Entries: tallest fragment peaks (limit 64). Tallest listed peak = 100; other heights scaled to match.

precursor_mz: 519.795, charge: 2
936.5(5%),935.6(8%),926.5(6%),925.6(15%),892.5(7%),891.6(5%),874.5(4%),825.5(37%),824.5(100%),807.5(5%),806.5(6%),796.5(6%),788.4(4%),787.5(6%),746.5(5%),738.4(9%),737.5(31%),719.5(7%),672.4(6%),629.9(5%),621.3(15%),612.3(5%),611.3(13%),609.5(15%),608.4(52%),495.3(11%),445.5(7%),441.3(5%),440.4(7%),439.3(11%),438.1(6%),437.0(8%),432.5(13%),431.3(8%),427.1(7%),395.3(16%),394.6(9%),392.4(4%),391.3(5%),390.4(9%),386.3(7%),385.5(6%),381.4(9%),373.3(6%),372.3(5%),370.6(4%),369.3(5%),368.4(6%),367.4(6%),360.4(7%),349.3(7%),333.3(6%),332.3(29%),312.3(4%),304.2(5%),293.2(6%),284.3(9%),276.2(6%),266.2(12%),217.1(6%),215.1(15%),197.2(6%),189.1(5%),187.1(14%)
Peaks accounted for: 332.3 = y2 +K[+57.0215]K | 495.3 = y3 +Y | 608.4 = y4 +L | 737.5 = y5 +E | 824.5 = y6 +S | 925.6 = y7 +T | 215.1 = b2 +LT | 431.3 = b4 +SE | 892.5 = b7 +LYK[+57.0215] | 719.5 = y5-H2O | 806.5 = y6-H2O | 197.2 = b2-H2O | 284.3 = b3-H2O | 874.5 = b7-H2O | 187.1 = a2 | 609.5 = y4 13C | 738.4 = y5 13C | 825.5 = y6 13C | 926.5 = y7 13C
Proposed peptides:
* LTSELYK[+57.0215]K (fairly confident, 85%)
Chemical formula: C47H79N11O15
Monoisotopic mass: 1037.5757 Da
Intensity explained: 55%
Backbone bonds with an ion: 7 of 7
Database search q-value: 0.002
Protein's organism: Bdellovibrio bacteriovorus
Residues the ladder does not order: none

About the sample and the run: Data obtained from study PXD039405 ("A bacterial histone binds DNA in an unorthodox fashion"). The sample: organism: Bdellovibrio bacteriovorus; material: cells; extract: sucrose gradient top fraction (soluble cytosolic proteins); method: LTQ Orbitrap Velos, CID, 120 min stepped gradient. The proteins were cleaved with trypsin. These are CID spectra. Fragment tolerance: 0.5 m/z.